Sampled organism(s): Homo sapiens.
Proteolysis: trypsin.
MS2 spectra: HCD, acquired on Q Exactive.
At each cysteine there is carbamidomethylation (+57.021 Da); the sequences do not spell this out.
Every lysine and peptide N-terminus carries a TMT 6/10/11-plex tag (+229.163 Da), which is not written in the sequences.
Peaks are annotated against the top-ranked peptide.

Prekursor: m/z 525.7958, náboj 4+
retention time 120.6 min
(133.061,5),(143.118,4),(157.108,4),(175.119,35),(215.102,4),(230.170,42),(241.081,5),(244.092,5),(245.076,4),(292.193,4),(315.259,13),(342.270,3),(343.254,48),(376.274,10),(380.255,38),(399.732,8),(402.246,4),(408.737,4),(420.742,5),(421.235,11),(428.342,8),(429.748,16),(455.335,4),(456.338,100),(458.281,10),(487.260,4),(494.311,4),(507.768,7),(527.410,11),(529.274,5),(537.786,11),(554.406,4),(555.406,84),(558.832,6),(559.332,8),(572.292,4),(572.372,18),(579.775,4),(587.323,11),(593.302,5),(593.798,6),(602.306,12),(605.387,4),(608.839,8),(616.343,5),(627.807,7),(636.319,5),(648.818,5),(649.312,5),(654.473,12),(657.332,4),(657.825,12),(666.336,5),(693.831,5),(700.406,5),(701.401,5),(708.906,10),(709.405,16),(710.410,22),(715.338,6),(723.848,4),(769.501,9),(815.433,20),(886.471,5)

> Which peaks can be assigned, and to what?
  157.108 y1-H2O
  175.119 y1
  215.102 int VD
  230.170 cleaved tag
  244.092 int DQ
  245.076 int DE
  292.193 y4-NH3 2+
  315.259 a1
  343.254 b1
  420.742 y6-H2O 2+
  421.235 y6-NH3 2+
  428.342 a2
  429.748 y6 2+
  456.338 b2
  487.260 y7 2+
  527.410 a3
  529.274 y8-NH3 2+
  537.786 y8 2+
  555.406 b3
  593.302 y9-H2O 2+
  593.798 y9-NH3 2+
  602.306 y9 2+
  654.473 b4
  657.332 y10-H2O 2+
  657.825 y10-NH3 2+
  666.336 y10 2+
  715.338 y11-NH3 2+
  723.848 y11 2+
  769.501 b5

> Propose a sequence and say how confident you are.
1. LLVVDQETDEELRRR	secure, 99%

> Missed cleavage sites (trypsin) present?
2, C-terminal to R13 and R14.

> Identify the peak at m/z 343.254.
m/z 343.254 is assigned as b1, that is, the first residue (L), charge 1+.

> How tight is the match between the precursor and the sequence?
Calculated m/z 525.7957 implies an error of +0.2 ppm.